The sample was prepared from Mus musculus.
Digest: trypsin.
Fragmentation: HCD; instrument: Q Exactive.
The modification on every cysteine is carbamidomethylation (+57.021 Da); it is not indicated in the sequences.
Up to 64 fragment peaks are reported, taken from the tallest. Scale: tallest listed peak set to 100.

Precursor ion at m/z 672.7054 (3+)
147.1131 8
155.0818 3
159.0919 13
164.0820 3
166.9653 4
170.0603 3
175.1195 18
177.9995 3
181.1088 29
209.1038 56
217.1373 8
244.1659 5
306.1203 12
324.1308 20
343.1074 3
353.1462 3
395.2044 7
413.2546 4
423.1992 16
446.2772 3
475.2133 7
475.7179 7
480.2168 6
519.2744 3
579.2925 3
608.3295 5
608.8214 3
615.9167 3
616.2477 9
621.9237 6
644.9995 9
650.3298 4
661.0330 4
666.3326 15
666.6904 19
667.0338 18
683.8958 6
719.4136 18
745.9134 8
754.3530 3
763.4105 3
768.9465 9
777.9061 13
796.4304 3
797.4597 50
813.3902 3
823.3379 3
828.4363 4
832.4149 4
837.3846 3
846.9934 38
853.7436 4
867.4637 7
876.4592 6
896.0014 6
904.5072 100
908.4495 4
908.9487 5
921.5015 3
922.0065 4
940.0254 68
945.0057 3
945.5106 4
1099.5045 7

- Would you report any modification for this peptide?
  Modifications to report: none.

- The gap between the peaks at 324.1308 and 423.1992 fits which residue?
  The interval measures 99.0684 and matches valine (V), residue mass 99.0684.

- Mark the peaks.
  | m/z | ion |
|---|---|
| 175.1195 | y1 |
| 683.8958 | y12(2+) |
| 719.4136 | y13(2+) |
| 768.9465 | y14(2+) |
| 797.4597 | y15(2+) |
| 846.9934 | y16(2+) |
| 904.5072 | y17(2+) |
| 940.0254 | y18(2+) |
| 209.1038 | b2 |
| 324.1308 | b3 |
| 423.1992 | b4 |
| 480.2168 | b5 |
| 579.2925 | b6 |
| 650.3298 | b7 |
| 763.4105 | b8 |
| 921.5015 | b18(2+) |
| 867.4637 | y7-17 |
| 896.0014 | y17-17(2+) |
| 306.1203 | b3-18 |
| 181.1088 | a2 |
| 395.2044 | a4 |
| 667.0338 | parent-17(3+) |
| 922.0065 | b18(2+)+i |

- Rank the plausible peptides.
  HADVGVALLANAPERVVER
Assignment confidence: 0.99

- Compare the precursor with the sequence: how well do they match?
  Compared with the calculated m/z (672.7044), the error amounts to +1.6 ppm.

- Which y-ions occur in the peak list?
  y1, y12, y13, y14, y15, y16, y17 and y18.

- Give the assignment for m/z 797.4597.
  Ion: y15(2+). m/z: 797.4597. Corresponds to the last 15 residues (GVALLANAPERVVER), charge 2+.

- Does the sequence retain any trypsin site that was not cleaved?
  1, after R15.